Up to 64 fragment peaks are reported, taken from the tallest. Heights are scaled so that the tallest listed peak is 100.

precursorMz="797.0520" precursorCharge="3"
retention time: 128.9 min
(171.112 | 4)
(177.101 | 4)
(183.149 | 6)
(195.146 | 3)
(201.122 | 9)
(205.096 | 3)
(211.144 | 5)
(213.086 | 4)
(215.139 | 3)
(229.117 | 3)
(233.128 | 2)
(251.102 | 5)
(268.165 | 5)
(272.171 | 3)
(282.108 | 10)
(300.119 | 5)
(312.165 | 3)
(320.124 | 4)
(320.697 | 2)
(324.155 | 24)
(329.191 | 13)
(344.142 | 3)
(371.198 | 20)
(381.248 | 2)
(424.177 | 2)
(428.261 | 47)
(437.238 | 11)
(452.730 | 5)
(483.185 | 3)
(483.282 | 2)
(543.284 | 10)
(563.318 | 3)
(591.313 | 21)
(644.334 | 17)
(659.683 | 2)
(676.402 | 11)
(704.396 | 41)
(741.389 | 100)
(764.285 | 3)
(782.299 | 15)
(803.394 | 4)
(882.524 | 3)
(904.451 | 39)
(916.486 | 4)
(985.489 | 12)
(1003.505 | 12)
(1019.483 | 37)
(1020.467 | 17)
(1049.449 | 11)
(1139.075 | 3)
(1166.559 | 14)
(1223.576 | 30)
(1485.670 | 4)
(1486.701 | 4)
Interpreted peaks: internal GL (171.112) | internal GF-CO (177.101) | a2 (183.149) | internal GF (205.096) | b2 (211.144) | internal PD (213.086) | internal SY (251.102) | internal PGL (268.165) | y2 (272.171) | internal PDS-H2O (282.108) | internal PDS (300.119) | y3-NH3 (312.165) | internal GFD (320.124) | internal PPE (324.155) | y3 (329.191) | y7²⁺ (371.198) | y4 (428.261) | b4 (437.238) | y8²⁺ (452.730) | internal YGFD (483.185) | y5 (543.284) | a6 (563.318) | b6 (591.313) | y6 (644.334) | a7 (676.402) | b7 (704.396) | y7 (741.389) | y8 (904.451) | b9 (916.486) | b10-H2O (985.489) | b10 (1003.505) | y9 (1019.483) | b11 (1166.559) | b12 (1223.576) | b14 (1485.670)
Hits:
1) LPPEPGLPDSYGFDYPTDVGPR	0.99
Mods: none
Precursor error: +2.8 ppm
Intensity explained: 86%
Cleavages seen: 16 of 21

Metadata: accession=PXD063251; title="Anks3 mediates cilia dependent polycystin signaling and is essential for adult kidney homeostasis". Organism: Mus musculus. Sample details: strain: Pkd1 flox/flox; Pax8rtTA; TetOCre; material: primary kidney cell culture; extract: anti-Anks3 immunoprecipitate, 75 kDa gel band. Enzyme used for proteolysis: trypsin. Instrument | Q Exactive Plus.